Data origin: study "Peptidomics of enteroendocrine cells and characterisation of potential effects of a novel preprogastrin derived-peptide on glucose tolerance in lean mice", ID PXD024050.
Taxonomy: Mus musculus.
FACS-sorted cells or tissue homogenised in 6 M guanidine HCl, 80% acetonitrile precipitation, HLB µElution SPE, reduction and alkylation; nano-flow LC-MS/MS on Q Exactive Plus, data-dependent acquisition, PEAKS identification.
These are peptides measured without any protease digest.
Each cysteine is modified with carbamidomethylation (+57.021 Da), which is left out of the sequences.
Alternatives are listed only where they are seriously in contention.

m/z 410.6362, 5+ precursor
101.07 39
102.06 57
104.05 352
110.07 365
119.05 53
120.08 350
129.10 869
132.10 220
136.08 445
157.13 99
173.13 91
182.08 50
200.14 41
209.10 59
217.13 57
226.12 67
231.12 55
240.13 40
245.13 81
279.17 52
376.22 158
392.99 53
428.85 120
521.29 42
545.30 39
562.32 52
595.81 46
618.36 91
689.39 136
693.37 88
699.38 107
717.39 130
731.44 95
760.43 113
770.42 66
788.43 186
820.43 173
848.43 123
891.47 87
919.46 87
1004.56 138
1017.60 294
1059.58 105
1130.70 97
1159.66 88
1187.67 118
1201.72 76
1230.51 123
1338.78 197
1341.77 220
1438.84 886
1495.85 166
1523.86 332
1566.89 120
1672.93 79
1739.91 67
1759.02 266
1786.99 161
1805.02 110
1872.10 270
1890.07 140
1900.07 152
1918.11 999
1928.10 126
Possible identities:
  MSRAKHHAISAKLNKPFL [0.99]
PTMs: none
Calculated monoisotopic mass: 2048.1466 Da
Error: -1.0 ppm
Matched intensity: 38%
Organism: Mus musculus
Assigned peaks:
| m/z | ion |
|---|---|
| 132.10 | y1 |
| 279.17 | y2 |
| 376.22 | y3 |
| 618.36 | y5 |
| 731.44 | y6 |
| 1017.60 | y9 |
| 1130.70 | y10 |
| 1201.72 | y11 |
| 1338.78 | y12 |
| 1918.11 | y17 |
| 848.43 | b7 |
| 919.46 | b8 |
| 595.81 | b11^2+ |
| 693.37 | b6-H2O |
| 1900.07 | b17-H2O |
| 820.43 | a7 |
| 891.47 | a8 |
| 104.05 | immonium M |
| 110.07 | immonium H |
| 120.08 | immonium F |